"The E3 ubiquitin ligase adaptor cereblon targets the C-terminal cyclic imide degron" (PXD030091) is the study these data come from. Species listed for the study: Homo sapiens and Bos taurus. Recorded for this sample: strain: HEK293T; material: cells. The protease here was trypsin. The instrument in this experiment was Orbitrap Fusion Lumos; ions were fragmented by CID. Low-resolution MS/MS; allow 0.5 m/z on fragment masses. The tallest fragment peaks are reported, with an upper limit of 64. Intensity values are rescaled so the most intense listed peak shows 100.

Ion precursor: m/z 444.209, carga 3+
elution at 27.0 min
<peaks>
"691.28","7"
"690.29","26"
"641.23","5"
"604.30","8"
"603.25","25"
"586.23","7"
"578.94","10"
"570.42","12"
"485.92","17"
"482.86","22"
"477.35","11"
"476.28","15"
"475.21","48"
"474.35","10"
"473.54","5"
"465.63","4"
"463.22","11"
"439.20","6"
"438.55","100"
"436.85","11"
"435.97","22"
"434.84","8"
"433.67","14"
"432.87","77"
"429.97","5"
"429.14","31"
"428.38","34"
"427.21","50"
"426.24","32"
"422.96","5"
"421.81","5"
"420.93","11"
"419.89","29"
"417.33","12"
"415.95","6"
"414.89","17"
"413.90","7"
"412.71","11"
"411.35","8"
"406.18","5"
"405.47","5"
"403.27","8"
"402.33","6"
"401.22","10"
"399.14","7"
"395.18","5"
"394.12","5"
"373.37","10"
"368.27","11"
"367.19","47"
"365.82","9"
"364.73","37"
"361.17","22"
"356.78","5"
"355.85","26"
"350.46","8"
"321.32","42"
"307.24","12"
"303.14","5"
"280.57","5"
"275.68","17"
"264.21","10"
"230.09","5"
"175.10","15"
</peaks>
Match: (tmt)-HC(cam)NSQNGER
Probability: 99%
Formula: C48[13C]4H84N19[15N]O19S | Cleavages seen: 7 of 8 | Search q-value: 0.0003 | Measured neutral mass: 1329.605 Da
Matched peaks: y1 175.10, b2++ 264.21, b3++ 321.32, y3 361.17, b4++ 364.73, b1 367.19, b1 M+1 368.27, p-H2O+++ 438.55, y4 475.21, y4 M+1 476.28, y8++ 482.86, b6++ 485.92, b8++ 578.94, y5-NH3 586.23, y5 603.25, y5 M+1 604.30, b3 641.23, y6 690.29, y6 M+1 691.28